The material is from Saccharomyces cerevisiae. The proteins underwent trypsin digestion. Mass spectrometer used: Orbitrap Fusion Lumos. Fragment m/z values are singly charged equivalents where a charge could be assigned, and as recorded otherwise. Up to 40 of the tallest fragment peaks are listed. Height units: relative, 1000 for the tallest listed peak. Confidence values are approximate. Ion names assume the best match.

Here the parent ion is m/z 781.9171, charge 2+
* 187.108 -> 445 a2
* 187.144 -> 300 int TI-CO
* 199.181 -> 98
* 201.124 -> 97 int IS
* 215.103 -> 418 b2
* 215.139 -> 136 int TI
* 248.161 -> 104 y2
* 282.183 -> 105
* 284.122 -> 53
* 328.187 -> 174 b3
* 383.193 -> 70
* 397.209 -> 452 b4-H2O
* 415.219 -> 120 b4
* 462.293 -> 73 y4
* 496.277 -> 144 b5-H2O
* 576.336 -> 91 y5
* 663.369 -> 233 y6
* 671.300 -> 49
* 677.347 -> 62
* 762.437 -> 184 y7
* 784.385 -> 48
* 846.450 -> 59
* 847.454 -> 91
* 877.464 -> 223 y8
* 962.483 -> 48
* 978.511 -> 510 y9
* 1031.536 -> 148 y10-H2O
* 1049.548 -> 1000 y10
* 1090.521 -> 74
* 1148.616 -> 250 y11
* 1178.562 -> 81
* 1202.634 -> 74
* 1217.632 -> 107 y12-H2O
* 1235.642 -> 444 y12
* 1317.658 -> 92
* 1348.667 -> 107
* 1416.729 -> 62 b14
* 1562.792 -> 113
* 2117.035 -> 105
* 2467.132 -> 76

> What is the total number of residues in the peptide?
A total of 15 residues.

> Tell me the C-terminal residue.
Lysine [K].

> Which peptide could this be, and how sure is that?
DVISVATDVSNTITK (confidence 99%)

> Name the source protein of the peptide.
Pre-mRNA polyadenylation factor FIP1 (FIP1, P45976), residues 112 to 126.